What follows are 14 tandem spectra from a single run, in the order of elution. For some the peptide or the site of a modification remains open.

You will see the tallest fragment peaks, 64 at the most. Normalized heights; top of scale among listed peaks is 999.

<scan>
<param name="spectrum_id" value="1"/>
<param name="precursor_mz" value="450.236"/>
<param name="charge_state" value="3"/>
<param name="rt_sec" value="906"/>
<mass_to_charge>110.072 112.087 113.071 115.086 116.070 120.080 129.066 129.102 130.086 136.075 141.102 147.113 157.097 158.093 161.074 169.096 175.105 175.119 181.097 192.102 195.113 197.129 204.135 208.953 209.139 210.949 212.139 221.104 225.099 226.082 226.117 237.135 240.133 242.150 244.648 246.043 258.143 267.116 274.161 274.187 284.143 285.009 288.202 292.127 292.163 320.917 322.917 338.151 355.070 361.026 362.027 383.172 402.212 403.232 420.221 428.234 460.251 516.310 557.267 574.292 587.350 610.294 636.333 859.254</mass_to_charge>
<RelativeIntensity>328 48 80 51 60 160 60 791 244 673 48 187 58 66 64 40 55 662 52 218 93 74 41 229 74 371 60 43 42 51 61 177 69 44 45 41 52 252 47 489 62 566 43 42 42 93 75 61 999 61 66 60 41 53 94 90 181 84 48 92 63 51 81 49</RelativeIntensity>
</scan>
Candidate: KYQINQNGEVR (confidence 0.99)
Ions assigned: 175.119 is y_1, 274.187 is y_2, 403.232 is y_3, 460.251 is y_4, 574.292 is y_5, 292.163 is b_2, 420.221 is b_3, 158.093 is y_1-NH3, 557.267 is y_5-NH3, 402.212 is b_3-H2O, 112.087 is Imm-R-NH3, 136.075 is Imm-Y

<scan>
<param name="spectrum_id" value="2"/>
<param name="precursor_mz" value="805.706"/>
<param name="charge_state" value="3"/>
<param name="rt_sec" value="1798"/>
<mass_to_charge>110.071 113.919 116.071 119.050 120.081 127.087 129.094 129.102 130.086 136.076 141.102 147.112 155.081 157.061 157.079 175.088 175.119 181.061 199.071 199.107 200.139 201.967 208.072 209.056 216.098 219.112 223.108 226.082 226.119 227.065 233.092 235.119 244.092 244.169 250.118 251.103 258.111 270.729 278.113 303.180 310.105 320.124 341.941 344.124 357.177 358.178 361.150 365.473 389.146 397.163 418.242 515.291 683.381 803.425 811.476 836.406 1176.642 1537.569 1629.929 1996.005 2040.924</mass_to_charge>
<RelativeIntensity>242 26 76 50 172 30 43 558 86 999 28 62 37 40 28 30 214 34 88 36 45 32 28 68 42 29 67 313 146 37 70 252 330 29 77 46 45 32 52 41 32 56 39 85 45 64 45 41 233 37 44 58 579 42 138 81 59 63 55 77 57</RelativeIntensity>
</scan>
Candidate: ENYSSYSSFSSPHMKPAPVGSR (confidence 0.90)
Ions assigned: 175.119 is y_1, 418.242 is y_4, 515.291 is y_5, 683.381 is y_7, 811.476 is y_8, 1176.642 is y_11, 836.406 is y_16++, 244.092 is b_2, 226.082 is b_2-H2O, 227.065 is b_2-NH3, 389.146 is b_3-H2O, 216.098 is a_2, 223.108 is int YS-CO, 233.092 is int YS-H2O, 235.119 is int PH, 250.118 is int NY-CO, 251.103 is int YS, 278.113 is int NY, 110.071 is Imm-H, 120.081 is Imm-F, 136.076 is Imm-Y

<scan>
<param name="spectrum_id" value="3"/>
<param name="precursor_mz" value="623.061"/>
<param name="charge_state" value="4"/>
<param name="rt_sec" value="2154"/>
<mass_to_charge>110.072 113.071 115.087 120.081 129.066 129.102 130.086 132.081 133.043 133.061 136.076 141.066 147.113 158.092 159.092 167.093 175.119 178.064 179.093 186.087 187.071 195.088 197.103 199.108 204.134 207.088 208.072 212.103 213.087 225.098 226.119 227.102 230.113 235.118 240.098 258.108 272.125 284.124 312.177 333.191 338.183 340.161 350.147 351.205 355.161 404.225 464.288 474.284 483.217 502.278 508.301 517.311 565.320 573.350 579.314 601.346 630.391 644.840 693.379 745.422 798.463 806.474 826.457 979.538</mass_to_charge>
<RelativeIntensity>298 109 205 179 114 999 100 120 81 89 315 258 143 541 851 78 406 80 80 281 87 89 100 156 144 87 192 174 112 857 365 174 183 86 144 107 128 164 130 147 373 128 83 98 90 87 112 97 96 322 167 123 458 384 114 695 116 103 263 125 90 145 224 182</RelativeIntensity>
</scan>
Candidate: NAGEIGEMKDGVPEGAQLQGPVHR (confidence 0.90)
Ions assigned: 175.119 is y_1, 312.177 is y_2, 508.301 is y_4, 565.320 is y_5, 693.379 is y_6, 644.840 is y_12++, 186.087 is b_2, 225.098 is b_3-H2O, 158.092 is a_2, 240.098 is int AGE-H2O, 258.108 is int AGE, 272.125 is int DGV, 284.124 is int PEG, 355.161 is int PEGA, 483.217 is int PEGAQ, 110.072 is Imm-H

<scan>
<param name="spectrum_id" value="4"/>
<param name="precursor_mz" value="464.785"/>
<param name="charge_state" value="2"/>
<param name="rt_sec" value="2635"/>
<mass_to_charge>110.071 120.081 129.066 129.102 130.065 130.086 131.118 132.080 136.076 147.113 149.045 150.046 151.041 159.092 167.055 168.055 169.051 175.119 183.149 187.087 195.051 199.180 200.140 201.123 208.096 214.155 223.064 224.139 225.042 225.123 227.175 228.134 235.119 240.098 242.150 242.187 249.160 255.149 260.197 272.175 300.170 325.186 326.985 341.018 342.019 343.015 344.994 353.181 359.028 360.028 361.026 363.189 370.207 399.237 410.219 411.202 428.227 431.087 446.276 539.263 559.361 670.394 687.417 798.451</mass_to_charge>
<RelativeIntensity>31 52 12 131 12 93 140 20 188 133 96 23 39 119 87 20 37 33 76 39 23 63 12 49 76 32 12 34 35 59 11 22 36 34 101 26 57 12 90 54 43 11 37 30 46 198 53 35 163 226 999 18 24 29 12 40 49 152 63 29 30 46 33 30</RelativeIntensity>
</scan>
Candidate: LQQLWLK (confidence 0.85)
Ions assigned: 147.113 is y_1, 260.197 is y_2, 446.276 is y_3, 559.361 is y_4, 687.417 is y_5, 242.150 is b_2, 370.207 is b_3, 129.102 is y_1-H2O, 130.086 is y_1-NH3, 242.187 is y_2-H2O, 670.394 is y_5-NH3, 798.451 is y_6-NH3, 224.139 is b_2-H2O, 225.123 is b_2-NH3, 353.181 is b_3-NH3, 214.155 is a_2, 159.092 is Imm-W

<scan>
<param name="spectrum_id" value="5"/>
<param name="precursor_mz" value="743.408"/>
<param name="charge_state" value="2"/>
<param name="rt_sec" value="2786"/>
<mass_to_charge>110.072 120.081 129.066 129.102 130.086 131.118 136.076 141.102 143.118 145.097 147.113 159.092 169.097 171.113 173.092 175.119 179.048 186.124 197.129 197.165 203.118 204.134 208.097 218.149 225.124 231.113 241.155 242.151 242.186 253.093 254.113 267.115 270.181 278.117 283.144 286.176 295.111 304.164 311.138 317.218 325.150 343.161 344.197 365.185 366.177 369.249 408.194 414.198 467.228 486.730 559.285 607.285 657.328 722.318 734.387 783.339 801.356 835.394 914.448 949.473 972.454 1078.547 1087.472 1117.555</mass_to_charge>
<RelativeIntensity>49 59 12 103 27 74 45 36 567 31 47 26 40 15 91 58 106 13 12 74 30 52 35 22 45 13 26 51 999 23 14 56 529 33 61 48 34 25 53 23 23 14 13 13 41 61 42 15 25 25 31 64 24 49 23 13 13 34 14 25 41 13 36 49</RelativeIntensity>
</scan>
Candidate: unknown

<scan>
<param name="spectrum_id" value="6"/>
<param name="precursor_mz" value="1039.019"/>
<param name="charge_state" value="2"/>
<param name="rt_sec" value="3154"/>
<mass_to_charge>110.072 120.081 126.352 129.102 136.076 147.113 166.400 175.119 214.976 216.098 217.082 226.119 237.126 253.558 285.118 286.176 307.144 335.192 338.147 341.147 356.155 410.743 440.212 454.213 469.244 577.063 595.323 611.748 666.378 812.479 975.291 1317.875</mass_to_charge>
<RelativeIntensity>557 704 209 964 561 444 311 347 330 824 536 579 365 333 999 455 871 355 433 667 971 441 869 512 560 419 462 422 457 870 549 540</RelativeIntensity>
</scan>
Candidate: unidentified

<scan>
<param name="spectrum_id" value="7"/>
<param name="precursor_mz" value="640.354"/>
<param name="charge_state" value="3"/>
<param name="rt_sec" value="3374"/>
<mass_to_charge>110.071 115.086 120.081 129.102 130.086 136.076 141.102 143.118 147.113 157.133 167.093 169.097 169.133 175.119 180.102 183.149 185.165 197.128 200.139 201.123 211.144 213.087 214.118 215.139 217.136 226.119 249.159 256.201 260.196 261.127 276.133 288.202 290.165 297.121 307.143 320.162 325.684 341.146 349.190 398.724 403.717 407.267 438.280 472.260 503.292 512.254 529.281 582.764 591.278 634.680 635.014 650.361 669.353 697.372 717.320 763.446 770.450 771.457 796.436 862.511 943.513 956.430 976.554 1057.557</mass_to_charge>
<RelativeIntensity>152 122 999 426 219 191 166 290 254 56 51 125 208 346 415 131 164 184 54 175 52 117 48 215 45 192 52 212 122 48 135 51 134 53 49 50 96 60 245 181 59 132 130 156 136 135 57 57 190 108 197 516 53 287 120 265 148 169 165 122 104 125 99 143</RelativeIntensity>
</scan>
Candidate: no confident match

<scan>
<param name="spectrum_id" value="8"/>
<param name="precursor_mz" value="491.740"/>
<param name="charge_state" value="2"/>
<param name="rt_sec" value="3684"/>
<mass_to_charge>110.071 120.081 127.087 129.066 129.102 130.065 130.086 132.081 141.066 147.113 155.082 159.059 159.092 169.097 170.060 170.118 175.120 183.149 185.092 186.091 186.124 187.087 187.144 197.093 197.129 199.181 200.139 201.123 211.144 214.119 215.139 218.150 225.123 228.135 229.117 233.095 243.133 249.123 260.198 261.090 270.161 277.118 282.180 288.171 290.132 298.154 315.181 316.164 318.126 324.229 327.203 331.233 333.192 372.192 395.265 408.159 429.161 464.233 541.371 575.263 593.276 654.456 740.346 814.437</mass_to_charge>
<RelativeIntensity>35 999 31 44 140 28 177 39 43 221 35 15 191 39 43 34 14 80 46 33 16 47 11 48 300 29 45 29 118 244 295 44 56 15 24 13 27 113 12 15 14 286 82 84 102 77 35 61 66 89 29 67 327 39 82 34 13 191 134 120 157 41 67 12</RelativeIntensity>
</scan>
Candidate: ELFEMWK (confidence 0.90)
Ions assigned: 147.113 is y_1, 333.192 is y_2, 464.233 is y_3, 593.276 is y_4, 740.346 is y_5, 243.133 is b_2, 129.102 is y_1-H2O, 130.086 is y_1-NH3, 315.181 is y_2-H2O, 316.164 is y_2-NH3, 575.263 is y_4-H2O, 225.123 is b_2-H2O, 372.192 is b_3-H2O, 215.139 is a_2, 233.095 is int EM-CO, 249.123 is int FE-CO, 261.090 is int EM, 277.118 is int FE, 290.132 is int MW-CO, 318.126 is int MW, 408.159 is int FEM, 120.081 is Imm-F, 159.092 is Imm-W

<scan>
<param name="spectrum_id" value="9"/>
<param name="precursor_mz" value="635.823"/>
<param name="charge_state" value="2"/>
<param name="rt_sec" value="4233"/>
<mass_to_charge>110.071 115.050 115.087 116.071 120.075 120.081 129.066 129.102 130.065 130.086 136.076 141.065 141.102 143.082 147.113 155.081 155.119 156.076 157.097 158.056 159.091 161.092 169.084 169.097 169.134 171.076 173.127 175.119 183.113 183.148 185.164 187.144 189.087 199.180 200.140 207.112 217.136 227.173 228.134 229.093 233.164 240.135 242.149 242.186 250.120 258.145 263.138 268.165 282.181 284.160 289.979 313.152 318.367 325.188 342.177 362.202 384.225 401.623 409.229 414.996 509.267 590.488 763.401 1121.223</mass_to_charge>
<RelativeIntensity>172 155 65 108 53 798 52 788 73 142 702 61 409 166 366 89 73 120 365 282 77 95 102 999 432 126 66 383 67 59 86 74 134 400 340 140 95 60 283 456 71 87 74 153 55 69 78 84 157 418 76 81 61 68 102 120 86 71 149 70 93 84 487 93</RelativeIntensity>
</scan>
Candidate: unassigned

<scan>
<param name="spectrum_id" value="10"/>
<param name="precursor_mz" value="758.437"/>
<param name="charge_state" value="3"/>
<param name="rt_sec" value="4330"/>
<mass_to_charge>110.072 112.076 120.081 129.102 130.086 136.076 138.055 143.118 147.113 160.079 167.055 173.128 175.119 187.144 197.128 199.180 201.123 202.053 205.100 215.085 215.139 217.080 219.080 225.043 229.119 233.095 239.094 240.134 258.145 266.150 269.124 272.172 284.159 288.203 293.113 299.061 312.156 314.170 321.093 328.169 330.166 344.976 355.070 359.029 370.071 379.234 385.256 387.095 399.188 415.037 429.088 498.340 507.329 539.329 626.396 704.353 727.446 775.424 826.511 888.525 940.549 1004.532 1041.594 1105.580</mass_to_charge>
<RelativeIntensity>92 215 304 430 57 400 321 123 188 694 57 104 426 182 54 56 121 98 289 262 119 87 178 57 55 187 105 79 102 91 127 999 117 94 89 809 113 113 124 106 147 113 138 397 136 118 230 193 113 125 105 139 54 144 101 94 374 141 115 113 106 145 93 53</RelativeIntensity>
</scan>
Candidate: KPPALPNGIVSTGNTVTQLIPR (confidence 0.99)
Ions assigned: 175.119 is y_1, 272.172 is y_2, 385.256 is y_3, 498.340 is y_4, 626.396 is y_5, 727.446 is y_6, 826.511 is y_7, 1041.594 is y_9, 507.329 is b_5, 888.525 is b_9, 266.150 is int PPA, 269.124 is int PNG, 379.234 is int PPAL

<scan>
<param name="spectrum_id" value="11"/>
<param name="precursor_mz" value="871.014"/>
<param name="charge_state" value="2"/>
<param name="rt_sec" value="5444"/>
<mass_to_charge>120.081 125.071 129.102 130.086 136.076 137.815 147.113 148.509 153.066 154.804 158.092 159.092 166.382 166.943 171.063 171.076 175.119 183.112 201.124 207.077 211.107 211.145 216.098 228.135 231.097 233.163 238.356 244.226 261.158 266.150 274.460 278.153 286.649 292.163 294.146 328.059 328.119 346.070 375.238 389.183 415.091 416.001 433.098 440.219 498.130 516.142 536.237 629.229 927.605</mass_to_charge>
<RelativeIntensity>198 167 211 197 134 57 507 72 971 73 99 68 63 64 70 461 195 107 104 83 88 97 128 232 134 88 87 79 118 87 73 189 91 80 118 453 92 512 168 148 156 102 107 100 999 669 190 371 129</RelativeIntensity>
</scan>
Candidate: none found

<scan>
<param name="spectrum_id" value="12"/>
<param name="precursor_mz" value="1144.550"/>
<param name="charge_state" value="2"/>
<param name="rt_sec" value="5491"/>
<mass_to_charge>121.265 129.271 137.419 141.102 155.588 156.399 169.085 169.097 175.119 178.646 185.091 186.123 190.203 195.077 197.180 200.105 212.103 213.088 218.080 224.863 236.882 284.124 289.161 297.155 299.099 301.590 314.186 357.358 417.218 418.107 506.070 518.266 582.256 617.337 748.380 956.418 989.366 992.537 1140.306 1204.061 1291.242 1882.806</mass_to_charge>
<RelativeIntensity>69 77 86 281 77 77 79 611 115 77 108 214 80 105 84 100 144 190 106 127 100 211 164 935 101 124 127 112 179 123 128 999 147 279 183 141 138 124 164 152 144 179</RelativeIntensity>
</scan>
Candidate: ADPAQTSDTLALNNQMVTQNR (confidence 0.90)
Ions assigned: 175.119 is y_1, 289.161 is y_2, 417.218 is y_3, 518.266 is y_4, 617.337 is y_5, 748.380 is y_6, 284.124 is b_3, 297.155 is int PAQ

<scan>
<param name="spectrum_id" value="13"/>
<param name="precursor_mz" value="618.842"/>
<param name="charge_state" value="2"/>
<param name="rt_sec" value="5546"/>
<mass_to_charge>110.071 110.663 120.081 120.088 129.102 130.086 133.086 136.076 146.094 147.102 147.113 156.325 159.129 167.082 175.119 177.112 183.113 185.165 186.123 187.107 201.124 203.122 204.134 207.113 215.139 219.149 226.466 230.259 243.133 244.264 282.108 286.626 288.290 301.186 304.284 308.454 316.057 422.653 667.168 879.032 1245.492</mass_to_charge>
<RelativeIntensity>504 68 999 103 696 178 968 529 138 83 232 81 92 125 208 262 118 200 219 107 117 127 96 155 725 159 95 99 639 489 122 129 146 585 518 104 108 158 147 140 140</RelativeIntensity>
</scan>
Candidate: unidentified

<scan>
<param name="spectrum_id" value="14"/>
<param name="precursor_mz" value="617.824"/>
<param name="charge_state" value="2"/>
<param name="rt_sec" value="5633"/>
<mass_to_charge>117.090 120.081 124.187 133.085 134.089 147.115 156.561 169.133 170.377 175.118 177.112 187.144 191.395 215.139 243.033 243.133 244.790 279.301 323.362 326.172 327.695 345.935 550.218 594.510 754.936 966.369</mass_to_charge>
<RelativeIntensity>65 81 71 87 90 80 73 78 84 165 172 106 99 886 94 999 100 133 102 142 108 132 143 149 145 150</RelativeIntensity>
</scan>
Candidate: not identified

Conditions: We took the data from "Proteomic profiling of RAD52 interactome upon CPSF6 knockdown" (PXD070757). Biological source: Homo sapiens. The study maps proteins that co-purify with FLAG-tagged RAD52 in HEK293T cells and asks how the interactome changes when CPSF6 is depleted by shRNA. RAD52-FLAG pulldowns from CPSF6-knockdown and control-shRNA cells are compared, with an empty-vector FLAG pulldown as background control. Sample details: strain: HEK293T; material: cells; treatment: RAD52-FLAG bait; extract: anti-FLAG immunoprecipitation. Protein cleavage by trypsin. The instrument in this experiment was Q Exactive; ions were fragmented by HCD.